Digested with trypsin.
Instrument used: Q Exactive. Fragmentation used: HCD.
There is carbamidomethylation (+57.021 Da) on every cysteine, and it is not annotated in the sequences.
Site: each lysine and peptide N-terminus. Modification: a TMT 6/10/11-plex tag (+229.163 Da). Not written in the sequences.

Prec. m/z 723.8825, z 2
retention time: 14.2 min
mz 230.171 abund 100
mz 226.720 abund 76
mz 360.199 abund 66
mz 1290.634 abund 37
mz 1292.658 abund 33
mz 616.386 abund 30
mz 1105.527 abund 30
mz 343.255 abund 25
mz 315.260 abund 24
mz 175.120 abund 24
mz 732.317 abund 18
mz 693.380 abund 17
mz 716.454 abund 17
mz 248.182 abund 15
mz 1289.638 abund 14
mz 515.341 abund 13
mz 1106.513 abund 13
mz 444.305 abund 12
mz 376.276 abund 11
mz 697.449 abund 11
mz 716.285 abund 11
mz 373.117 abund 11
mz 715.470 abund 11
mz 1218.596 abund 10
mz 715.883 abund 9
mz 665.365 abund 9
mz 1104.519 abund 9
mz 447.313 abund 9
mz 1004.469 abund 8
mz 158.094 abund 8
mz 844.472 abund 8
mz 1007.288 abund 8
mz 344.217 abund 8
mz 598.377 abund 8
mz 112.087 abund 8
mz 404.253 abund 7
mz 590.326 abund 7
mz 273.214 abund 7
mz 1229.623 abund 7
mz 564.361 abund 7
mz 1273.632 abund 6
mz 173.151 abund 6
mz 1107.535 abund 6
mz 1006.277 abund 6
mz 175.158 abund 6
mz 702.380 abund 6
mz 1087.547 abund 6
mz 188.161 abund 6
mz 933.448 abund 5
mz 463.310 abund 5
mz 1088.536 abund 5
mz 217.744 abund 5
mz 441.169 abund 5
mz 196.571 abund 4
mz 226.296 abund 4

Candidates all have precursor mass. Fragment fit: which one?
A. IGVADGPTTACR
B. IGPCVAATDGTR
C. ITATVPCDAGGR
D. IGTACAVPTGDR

The answer is C.

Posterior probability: 90%
Ion assignments:
- 175.120: y1 +R
- 360.199: y4 +AGG
- 732.317: y7 +PCD
- 1104.519: y11
- 343.255: b1 +I
- 444.305: b2 +T
- 515.341: b3 +A
- 616.386: b4 +T
- 715.470: b5 +V
- 1087.547: b8 +PCD
- 158.094: y1-NH3
- 598.377: b4-H2O
- 697.449: b5-H2O
- 315.260: a1
- 373.117: int PCD
- 112.087: R-NH3 immonium
- 230.171: cleaved tag
- 1088.536: b8 13C